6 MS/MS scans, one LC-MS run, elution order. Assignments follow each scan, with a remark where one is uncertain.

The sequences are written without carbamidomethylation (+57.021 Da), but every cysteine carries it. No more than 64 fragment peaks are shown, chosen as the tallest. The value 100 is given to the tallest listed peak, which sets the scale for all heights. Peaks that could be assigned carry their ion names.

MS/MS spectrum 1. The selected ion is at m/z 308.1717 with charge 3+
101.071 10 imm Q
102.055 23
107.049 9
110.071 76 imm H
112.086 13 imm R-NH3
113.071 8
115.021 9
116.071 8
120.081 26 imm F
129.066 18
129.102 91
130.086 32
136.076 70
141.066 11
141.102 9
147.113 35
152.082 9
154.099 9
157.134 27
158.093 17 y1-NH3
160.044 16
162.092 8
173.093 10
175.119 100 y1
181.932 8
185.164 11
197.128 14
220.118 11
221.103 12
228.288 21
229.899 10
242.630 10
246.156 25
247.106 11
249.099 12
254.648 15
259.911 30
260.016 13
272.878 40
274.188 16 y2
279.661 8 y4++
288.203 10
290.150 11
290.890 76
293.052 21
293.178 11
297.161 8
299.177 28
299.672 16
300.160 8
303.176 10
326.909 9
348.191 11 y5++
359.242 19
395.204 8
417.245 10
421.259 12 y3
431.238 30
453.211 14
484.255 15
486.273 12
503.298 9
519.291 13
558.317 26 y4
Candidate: VQHHFVR
Assignment confidence: 0.90
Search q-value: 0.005
Organism: Bombyx mori

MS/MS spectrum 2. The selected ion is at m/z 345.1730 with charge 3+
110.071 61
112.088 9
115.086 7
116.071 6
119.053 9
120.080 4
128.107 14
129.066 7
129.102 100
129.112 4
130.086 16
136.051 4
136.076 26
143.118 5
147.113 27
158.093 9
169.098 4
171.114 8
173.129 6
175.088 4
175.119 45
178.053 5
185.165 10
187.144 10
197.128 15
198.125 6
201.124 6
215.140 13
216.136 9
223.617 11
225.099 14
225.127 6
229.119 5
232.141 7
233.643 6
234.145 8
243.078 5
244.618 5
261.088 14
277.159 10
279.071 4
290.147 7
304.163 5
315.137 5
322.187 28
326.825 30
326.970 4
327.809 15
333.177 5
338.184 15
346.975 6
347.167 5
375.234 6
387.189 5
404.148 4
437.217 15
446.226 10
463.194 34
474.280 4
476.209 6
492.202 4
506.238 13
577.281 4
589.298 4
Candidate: none found

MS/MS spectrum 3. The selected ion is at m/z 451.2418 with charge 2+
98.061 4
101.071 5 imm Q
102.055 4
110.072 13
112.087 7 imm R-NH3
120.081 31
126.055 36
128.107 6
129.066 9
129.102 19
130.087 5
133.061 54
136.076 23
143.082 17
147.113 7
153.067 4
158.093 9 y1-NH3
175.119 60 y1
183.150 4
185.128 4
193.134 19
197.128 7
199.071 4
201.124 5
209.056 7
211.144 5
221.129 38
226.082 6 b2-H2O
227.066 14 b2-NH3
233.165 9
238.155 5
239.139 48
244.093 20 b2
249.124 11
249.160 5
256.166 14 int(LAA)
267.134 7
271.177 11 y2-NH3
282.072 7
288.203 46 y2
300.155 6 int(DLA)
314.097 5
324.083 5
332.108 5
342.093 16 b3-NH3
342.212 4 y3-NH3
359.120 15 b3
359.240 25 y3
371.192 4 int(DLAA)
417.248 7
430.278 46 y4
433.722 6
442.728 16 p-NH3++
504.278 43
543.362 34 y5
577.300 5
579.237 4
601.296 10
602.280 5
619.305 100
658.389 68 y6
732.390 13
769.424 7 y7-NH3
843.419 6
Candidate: DQDLAAIR
Assignment confidence: 0.98
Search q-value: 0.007
Organism: Bombyx mori

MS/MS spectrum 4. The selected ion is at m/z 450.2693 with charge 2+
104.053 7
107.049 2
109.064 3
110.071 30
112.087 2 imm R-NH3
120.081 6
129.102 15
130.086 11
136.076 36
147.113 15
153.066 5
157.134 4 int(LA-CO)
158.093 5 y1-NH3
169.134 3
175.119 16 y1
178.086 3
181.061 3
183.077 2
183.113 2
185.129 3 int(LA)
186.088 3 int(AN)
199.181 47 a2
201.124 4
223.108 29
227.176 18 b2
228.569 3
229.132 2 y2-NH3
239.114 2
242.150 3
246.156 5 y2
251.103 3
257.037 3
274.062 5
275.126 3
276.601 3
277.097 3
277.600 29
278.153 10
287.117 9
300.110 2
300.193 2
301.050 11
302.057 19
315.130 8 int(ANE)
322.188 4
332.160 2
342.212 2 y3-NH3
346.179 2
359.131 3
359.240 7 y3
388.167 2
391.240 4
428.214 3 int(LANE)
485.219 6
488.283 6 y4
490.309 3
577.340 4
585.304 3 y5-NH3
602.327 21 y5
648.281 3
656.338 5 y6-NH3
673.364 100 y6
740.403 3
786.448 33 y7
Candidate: ILANEIAR
Assignment confidence: 0.99
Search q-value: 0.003
Organism: Bombyx mori

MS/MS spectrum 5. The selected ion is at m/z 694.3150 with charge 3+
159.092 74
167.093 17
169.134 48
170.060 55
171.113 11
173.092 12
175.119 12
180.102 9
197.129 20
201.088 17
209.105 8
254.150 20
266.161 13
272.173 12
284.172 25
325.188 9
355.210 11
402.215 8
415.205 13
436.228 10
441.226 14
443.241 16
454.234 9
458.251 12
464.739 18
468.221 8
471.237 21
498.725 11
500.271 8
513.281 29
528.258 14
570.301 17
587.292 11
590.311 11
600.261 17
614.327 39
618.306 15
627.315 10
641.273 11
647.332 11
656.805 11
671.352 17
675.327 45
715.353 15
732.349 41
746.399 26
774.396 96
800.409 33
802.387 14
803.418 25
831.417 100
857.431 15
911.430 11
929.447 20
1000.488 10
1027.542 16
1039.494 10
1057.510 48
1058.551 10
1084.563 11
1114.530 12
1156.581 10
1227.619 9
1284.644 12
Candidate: unidentified

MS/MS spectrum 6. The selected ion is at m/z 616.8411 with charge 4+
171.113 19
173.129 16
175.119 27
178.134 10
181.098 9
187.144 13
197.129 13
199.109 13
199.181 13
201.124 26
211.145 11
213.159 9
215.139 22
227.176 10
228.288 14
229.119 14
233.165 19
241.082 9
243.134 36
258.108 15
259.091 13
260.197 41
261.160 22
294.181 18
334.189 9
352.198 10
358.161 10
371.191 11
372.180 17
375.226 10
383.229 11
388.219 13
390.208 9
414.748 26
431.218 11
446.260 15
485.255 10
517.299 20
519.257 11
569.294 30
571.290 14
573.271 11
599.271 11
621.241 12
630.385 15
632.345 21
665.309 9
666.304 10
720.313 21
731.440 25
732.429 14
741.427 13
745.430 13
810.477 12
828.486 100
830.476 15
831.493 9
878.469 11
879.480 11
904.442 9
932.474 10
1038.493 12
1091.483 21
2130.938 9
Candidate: unidentified

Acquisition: Species of origin: Bombyx mori. The sample: material: whole animal; time: egg, freshly laid (white); stage: egg. The digest was prepared with trypsin. How were the spectra acquired? On Orbitrap Exploris 480, using HCD.